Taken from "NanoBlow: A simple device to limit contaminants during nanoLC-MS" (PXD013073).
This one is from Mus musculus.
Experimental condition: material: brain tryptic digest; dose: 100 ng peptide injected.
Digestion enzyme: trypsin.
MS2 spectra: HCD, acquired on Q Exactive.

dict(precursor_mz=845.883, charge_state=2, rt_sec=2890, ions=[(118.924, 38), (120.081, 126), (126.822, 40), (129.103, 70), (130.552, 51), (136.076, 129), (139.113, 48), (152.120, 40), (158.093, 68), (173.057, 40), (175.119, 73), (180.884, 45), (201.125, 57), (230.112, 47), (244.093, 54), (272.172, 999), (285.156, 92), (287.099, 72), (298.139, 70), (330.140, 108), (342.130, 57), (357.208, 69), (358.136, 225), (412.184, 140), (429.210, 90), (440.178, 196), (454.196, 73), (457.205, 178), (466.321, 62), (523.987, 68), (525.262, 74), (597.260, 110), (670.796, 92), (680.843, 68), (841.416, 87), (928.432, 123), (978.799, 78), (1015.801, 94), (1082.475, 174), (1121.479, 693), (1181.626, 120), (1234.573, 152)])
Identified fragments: imm. Y = 136.08, y1-NH3 = 158.09, b2 = 173.06, y1 = 175.12, y2 = 272.17, NAV internal = 285.16, b3 = 287.10, a4 = 330.14, EDP internal = 342.13, b4 = 358.14, a5 = 429.21, b5-NH3 = 440.18, b5 = 457.21, y9 = 1121.48, y10 = 1234.57
Putative peptide: GDNAVIPYETDEDPR [0.99]
Mods: none
Formula: C71H107N19O29
Calculated mass: 1689.7482 Da
Explained intensity: 60%
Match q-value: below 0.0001
Taxon: Mus musculus